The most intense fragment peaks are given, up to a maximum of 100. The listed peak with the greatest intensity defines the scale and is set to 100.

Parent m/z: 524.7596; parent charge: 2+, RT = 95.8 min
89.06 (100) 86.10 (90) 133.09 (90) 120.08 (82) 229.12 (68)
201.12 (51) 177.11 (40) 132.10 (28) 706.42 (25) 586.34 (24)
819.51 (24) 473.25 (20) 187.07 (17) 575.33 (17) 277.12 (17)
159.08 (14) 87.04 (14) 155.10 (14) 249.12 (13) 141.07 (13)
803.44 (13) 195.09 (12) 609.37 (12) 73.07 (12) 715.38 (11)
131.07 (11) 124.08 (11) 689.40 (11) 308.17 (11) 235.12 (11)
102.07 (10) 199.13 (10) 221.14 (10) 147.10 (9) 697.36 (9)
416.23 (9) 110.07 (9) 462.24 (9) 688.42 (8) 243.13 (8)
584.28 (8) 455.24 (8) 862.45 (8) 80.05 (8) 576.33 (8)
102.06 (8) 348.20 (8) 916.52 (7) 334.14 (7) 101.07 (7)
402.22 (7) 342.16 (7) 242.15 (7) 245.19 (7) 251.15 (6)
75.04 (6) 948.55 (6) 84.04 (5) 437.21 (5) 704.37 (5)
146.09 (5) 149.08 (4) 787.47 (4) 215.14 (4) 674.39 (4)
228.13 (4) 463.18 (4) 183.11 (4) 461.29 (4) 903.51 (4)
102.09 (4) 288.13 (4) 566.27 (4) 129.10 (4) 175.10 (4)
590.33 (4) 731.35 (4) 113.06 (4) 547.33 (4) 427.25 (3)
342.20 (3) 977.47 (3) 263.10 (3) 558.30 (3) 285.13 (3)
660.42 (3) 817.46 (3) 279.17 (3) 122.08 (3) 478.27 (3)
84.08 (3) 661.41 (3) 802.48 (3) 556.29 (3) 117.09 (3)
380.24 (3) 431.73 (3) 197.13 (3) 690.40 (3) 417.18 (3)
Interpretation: ADFEIGHFL, 0.99
Formula: C50H69N11O14; Theoretical neutral mass: 1047.5025 Da; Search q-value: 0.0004; From protein: Nucleosome assembly protein 1-like 1 (NAP1L1, P55209); Position in protein: 322-330
Peak identities: y1 (132.10) | y2 (279.17) | y3 (416.23) | y4 (473.25) | y5 (586.34) | y6 (715.38) | y7 (862.45) | y7^2 (431.73) | y8 (977.47) | b2 (187.07) | b3 (334.14) | b4 (463.18) | y4-H2O (455.24) | y6-H2O (697.36) | a2 (159.08) | int IGH (308.17) | int GHF (342.16) | int EIGH (437.21) | immonium E-H2O (84.04) | immonium L/I (86.10) | immonium E (102.06) | immonium H (110.07) | immonium F (120.08)

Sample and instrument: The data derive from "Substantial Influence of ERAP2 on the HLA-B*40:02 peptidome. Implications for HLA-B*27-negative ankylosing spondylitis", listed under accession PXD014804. Source species: Homo sapiens. Sample conditions: strain: HMy2.C1R transfected with HLA-B*40:02; material: B lymphoblastoid cells; extract: HLA class I-bound peptides (W6/32 immunoaffinity, acid elution). Was there a digestion step? No, the peptides were measured without protease treatment. Instrument: Q Exactive (fragmentation by HCD).